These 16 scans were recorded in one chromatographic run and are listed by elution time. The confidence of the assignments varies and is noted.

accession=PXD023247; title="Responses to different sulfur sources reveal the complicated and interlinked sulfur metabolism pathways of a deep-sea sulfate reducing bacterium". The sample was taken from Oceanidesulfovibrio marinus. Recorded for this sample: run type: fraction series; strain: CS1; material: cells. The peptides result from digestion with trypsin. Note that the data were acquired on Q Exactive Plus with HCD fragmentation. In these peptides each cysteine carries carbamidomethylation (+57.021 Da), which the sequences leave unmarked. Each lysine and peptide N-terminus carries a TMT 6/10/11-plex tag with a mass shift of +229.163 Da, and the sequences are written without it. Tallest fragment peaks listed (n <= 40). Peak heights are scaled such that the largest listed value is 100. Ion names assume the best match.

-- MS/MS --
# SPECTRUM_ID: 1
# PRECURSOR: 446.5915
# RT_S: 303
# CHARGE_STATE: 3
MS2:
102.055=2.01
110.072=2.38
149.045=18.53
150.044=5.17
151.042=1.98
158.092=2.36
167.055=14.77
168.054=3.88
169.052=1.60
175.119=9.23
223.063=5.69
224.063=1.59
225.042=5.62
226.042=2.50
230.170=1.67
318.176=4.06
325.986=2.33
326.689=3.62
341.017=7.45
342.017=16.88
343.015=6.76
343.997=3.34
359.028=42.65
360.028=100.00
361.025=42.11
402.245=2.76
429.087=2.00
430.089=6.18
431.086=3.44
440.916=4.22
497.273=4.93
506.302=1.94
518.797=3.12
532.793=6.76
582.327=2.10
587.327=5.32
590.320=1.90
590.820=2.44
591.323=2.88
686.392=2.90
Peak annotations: 175.119 y1, 532.793 b8 2+, 587.327 y6, 497.273 b7 2+, 440.916 p-NH3 3+, 318.176 b3-NH3 2+, 326.689 b3 2+, 686.392 y7, 402.245 y4, 110.072 H immonium, 158.092 y1-NH3, 582.327 b9 2+, 102.055 E immonium, 506.302 b2-NH3, 230.170 intact tag
Leading candidate: RHEVGQGAVR, probability 90%
Formula: C53[13C]4H97N20[15N]O16
Order not shown by the fragments: R1-E3, G5-Q6

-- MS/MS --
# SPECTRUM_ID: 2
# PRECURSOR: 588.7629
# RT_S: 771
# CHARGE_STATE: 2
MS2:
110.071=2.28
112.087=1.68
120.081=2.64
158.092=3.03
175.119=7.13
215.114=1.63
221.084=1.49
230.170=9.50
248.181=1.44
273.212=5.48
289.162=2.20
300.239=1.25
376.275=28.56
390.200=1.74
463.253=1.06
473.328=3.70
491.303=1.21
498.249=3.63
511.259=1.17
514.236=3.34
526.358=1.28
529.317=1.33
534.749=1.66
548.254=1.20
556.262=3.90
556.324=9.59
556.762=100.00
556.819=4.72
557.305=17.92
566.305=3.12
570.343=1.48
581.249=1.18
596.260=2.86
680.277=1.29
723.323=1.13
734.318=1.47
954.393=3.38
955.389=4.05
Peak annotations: 556.762 p-CH4SO 2+, 230.170 intact tag, 175.119 y1, 158.092 y1-NH3, 120.081 F immonium, 390.200 b1, 112.087 R-NH3 immonium, 215.114 y2-NH3, 734.318 b4-CH4SO, 723.323 y6-CH4SO, 463.253 a2
Leading candidate: CTM(ox)CFGR, probability 90%
Formula: C44[13C]4H78N13[15N]O14S3
Order not shown by the fragments: T2-G6

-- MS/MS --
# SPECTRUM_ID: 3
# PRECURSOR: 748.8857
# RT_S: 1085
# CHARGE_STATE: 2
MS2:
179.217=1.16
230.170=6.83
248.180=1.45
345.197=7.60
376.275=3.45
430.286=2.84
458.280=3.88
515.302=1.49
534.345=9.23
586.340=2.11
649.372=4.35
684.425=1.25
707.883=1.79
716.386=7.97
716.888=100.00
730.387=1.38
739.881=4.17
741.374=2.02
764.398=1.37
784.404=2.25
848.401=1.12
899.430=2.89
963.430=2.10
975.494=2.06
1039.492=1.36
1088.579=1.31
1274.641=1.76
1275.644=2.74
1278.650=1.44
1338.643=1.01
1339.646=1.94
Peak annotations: 716.888 p-CH4SO 2+, 534.345 y3, 345.197 b1, 230.170 intact tag, 649.372 y4, 739.881 p-H2O 2+, 458.280 b2, 376.275 y1, 899.430 b7-CH4SO, 430.286 a2, 784.404 b6-CH4SO, 586.340 b4, 963.430 b7, 975.494 y8-CH4SO, 515.302 b3, 764.398 y5, 1039.492 y8, 1088.579 y9-CH4SO, 848.401 b6
Leading candidate: DIGAM(ox)DDSAK, probability 99%
Formula: C56[13C]8H107N13[15N]2O23S
Order not shown by the fragments: S8-A9

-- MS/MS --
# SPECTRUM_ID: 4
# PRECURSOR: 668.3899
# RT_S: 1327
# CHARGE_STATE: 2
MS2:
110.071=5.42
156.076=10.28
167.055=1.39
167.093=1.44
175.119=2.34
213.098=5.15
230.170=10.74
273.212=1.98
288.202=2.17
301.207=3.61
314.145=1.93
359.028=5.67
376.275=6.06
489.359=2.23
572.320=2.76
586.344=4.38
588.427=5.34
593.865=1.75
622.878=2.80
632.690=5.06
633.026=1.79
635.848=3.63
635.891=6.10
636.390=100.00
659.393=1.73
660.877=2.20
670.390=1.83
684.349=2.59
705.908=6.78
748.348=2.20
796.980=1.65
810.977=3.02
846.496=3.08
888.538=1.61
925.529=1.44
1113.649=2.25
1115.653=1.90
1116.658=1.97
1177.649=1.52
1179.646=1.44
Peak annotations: 636.390 p-CH4SO 2+, 230.170 intact tag, 376.275 y1, 588.427 y3, 301.207 b1, 684.349 b5-CH4SO, 489.359 y2, 748.348 b5, 273.212 a1, 888.538 y6
Leading candidate: AM(ox)GQDVLK, probability 90%
Formula: C52[13C]8H104N12[15N]2O17S
Order not shown by the fragments: G3-D5

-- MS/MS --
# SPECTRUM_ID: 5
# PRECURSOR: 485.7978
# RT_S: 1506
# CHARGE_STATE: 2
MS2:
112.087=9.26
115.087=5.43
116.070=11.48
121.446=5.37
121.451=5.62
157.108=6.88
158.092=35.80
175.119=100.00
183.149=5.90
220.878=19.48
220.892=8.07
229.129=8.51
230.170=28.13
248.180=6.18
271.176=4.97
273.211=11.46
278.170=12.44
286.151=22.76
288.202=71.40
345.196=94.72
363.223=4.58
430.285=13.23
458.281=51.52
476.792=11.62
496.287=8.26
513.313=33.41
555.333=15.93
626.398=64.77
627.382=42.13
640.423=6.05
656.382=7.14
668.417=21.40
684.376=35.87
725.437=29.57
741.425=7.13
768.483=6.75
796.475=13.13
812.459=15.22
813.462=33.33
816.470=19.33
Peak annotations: 175.119 y1, 345.196 b1, 626.398 y6, 458.281 b2, 158.092 y1-NH3, 513.313 y5, 725.437 b5, 230.170 intact tag, 286.151 y3-NH3, 668.417 b4, 555.333 b3, 430.285 a2, 796.475 b6, 476.792 p-H2O 2+, 112.087 R-NH3 immonium, 229.129 y2-NH3, 496.287 y5-NH3, 157.108 y1-H2O, 768.483 a6, 640.423 a4
Leading candidate: DIPLGAR, probability 99%
Formula: C40[13C]4H76N11[15N]O12
Order not shown by the fragments: none

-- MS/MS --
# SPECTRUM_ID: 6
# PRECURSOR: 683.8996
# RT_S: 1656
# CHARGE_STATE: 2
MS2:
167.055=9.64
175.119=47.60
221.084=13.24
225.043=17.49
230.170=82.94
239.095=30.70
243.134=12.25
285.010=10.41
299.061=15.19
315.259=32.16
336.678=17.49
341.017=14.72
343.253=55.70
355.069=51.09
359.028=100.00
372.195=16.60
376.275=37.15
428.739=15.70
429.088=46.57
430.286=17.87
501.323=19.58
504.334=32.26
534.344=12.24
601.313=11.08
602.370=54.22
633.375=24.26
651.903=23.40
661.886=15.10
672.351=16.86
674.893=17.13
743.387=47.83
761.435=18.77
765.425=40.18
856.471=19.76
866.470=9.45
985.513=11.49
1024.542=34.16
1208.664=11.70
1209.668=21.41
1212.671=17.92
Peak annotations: 230.170 intact tag, 343.253 b1, 602.370 b4, 175.119 y1, 765.425 y7, 1024.542 y10, 315.259 a1, 501.323 b3, 430.286 b2, 674.893 p-H2O 2+, 866.470 y8
Leading candidate: ISATPPPGIER, probability 99%
Formula: C58[13C]4H104N15[15N]O18
Order not shown by the fragments: P5-E10

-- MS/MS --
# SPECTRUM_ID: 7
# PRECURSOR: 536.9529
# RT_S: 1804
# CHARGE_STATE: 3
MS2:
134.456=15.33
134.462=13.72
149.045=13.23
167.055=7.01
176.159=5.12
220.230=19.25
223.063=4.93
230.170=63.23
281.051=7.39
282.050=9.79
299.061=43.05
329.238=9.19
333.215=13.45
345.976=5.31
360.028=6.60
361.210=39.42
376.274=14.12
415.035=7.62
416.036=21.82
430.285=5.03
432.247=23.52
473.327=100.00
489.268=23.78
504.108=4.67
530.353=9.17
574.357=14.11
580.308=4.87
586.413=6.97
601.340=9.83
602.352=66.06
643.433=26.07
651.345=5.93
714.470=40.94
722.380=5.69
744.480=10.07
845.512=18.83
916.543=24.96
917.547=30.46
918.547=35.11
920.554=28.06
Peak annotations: 230.170 intact tag, 601.340 b3, 651.345 y5, 722.380 y6, 580.308 y4
Leading candidate: ELESQAAALEYR, probability 90%
Formula: C67[13C]4H114N17[15N]O24
Order not shown by the fragments: E1-E3, S4-A6, L9-R12

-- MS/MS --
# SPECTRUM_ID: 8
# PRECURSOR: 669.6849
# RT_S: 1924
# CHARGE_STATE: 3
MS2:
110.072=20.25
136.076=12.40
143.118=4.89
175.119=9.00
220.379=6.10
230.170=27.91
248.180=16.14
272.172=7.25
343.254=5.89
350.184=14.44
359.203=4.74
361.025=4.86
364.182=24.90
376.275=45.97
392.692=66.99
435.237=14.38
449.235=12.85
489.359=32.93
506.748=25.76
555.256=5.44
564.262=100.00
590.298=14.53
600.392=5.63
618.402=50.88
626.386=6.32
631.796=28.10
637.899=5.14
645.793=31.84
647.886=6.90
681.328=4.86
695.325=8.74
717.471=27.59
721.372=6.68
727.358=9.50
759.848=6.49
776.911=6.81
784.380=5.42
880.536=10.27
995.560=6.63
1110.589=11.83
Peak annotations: 564.262 b9 2+, 392.692 b6 2+, 618.402 y3, 376.275 y1, 489.359 y2, 645.793 b10 2+, 230.170 intact tag, 717.471 y4, 506.748 b8 2+, 364.182 b5 2+, 110.072 H immonium, 590.298 b4, 449.235 b7 2+, 136.076 Y immonium, 1110.589 y7, 880.536 y5, 727.358 b5, 695.325 b11 2+, 995.560 y6, 759.848 b12 2+, 600.392 y3-H2O, 555.256 b9-H2O 2+, 784.380 b6
Leading candidate: EGSSHGIDDYVELK, probability 99%
Formula: C82[13C]8H141N19[15N]2O30
Order not shown by the fragments: E1-S4

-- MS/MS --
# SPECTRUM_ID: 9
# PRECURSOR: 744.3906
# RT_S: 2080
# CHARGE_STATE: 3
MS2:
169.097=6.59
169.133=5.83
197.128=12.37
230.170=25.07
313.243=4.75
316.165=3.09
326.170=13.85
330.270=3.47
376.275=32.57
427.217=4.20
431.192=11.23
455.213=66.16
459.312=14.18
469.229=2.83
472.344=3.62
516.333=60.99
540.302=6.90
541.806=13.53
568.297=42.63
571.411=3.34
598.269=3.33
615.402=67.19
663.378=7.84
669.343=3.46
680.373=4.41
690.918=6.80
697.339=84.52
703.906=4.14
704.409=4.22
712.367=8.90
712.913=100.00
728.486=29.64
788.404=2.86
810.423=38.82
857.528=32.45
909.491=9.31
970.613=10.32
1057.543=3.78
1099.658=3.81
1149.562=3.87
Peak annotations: 230.170 intact tag, 541.806 b7 2+, 1149.562 y10
Leading candidate: ELREPIDAETESCLLAR, probability 60%

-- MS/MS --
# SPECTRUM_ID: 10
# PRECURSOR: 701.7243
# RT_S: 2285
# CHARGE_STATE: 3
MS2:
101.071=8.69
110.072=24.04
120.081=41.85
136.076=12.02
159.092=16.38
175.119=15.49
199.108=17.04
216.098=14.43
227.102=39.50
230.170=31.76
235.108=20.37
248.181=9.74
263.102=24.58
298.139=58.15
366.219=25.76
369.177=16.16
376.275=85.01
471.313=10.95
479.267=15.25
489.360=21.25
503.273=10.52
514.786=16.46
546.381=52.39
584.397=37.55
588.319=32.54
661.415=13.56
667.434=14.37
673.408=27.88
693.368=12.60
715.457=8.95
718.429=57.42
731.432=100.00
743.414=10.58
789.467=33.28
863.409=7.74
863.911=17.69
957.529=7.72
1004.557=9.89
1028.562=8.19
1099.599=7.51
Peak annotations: 731.432 b5, 376.275 y1, 298.139 int. PEA, 718.429 y5, 546.381 y3, 227.102 int. PE, 584.397 b4, 789.467 y6, 230.170 intact tag, 489.360 y2, 199.108 int. PE-CO, 369.177 int. PEAA, 216.098 int. SQ, 667.434 b5-CH4SO, 471.313 b3, 1004.557 y8, 101.071 Q immonium, 1028.562 b8, 957.529 b7, 1099.599 b9
Leading candidate: AGLLM(ox)PEAASQAGDGLK, probability 99%
Formula: C85[13C]8H157N21[15N]2O29S
Order not shown by the fragments: A1-L3, P6-E7, S10-Q11, G13-D14

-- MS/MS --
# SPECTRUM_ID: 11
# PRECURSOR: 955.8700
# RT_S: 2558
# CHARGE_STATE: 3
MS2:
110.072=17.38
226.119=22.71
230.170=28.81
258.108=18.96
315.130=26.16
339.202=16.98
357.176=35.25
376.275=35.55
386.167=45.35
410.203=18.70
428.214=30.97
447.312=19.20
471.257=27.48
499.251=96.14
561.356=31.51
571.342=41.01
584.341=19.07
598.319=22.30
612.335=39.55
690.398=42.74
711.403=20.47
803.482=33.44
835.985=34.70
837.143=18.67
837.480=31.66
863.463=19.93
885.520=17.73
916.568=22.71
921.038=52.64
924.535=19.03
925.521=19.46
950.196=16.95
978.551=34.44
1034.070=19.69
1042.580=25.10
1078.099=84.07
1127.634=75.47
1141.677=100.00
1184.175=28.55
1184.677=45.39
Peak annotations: 1141.677 y8, 386.167 int. AQDA, 690.398 y4, 571.342 y8 2+, 376.275 y1, 357.176 int. IEN, 803.482 y5, 561.356 y3, 428.214 int. IENA, 230.170 intact tag, 315.130 int. AQD, 916.568 y6, 447.312 y2, 258.108 int. DAA, 110.072 H immonium, 339.202 int. PQL, 950.196 p-NH3 3+
Leading candidate: AGIDAAIVAQDAVYHPQLIENAK, probability 90%
Formula: C123[13C]8H211N31[15N]2O38
Order not shown by the fragments: A1-H15, P16-Q17

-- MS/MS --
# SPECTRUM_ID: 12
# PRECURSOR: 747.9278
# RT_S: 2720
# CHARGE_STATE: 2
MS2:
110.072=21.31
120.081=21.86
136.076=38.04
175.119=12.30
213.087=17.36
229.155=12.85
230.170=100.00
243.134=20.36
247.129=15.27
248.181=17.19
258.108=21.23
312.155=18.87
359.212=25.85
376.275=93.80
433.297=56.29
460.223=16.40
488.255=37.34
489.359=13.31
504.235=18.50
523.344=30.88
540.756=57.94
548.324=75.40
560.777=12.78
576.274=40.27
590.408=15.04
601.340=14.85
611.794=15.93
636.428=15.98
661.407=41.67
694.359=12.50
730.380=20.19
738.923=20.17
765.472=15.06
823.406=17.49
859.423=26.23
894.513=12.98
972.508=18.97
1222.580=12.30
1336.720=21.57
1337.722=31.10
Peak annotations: 230.170 intact tag, 376.275 y1, 488.255 b2, 523.344 y2, 859.423 b5, 359.212 b1, 120.081 F immonium, 730.380 b4, 738.923 p-H2O 2+, 972.508 b6, 636.428 y3, 765.472 y4, 601.340 b3, 894.513 y5
Leading candidate: EELEEIFK, probability 99%
Formula: C63[13C]8H113N11[15N]2O21
Order not shown by the fragments: none

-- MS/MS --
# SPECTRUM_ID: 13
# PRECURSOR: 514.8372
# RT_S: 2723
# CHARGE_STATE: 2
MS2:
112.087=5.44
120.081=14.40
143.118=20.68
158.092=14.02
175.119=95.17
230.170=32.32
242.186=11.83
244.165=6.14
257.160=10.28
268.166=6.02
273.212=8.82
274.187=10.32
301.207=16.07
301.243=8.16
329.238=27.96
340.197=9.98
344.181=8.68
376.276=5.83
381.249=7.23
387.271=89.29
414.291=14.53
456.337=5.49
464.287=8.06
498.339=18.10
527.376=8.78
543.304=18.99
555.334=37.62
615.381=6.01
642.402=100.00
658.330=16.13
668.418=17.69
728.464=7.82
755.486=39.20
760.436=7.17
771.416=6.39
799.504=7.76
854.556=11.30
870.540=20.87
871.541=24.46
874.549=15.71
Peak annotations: 642.402 b4, 175.119 y1, 387.271 y3, 755.486 b5, 230.170 intact tag, 301.207 b1, 414.291 b2, 158.092 y1-NH3, 854.556 b6, 274.187 y2, 257.160 y2-NH3, 273.212 a1, 527.376 b3, 728.464 y6, 615.381 y5, 112.087 R-NH3 immonium
Leading candidate: ALLDLVR, probability 99%
Formula: C44[13C]4H86N11[15N]O12
Order not shown by the fragments: none

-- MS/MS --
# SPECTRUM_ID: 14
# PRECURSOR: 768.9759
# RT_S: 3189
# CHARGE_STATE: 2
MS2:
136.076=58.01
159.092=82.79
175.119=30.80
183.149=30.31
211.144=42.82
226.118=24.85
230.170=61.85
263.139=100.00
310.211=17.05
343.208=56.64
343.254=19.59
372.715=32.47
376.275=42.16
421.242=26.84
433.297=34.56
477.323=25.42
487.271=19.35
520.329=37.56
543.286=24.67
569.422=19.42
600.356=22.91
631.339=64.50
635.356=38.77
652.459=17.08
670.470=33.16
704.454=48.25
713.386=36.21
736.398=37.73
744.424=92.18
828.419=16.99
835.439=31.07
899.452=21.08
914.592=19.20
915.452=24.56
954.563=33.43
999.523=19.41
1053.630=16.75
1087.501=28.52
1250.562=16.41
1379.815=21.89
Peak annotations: 230.170 intact tag, 376.275 y1, 477.323 y2, 600.356 b3, 487.271 b2
Leading candidate: QELLSIFTK, probability 90%
Formula: C66[13C]8H123N13[15N]2O19
Order not shown by the fragments: Q1-E2, L4-F7

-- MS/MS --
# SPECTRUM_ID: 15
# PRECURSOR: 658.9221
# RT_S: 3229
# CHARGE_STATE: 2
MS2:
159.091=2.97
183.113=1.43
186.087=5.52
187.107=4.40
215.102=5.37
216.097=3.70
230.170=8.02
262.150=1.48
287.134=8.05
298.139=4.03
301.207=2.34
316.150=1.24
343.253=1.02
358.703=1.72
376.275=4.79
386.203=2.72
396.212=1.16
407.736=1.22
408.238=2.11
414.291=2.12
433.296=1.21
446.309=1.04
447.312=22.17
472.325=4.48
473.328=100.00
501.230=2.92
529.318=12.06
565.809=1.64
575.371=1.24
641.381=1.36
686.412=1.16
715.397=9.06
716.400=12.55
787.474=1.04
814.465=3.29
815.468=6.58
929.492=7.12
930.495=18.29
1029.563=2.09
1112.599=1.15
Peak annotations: 230.170 intact tag, 376.275 y1, 159.091 W immonium, 433.296 y2, 343.253 b1
Leading candidate: LLELWGK, probability 90%
Formula: C58[13C]8H107N11[15N]2O14
Order not shown by the fragments: L2-W5

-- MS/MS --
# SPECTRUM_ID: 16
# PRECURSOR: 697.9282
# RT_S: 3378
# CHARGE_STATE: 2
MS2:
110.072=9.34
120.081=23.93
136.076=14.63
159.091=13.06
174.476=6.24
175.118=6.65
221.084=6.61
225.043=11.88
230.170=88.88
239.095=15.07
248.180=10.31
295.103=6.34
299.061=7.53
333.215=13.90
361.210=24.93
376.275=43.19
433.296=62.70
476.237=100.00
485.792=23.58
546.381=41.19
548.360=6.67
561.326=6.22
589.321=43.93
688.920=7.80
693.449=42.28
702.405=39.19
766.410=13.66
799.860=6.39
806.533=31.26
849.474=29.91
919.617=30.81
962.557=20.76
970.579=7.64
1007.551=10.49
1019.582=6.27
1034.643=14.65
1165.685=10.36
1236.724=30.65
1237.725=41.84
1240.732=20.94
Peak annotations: 476.237 b2, 230.170 intact tag, 433.296 y2, 589.321 b3, 376.275 y1, 693.449 y4, 546.381 y3, 702.405 b4, 806.533 y5, 919.617 y6, 849.474 b5, 361.210 b1, 120.081 F immonium, 962.557 b6, 1034.643 y7, 333.215 a1, 688.920 p-H2O 2+, 1019.582 b7, 561.326 a3
Leading candidate: MDILFLGK, probability 99%
Formula: C60[13C]8H113N11[15N]2O15S
Order not shown by the fragments: none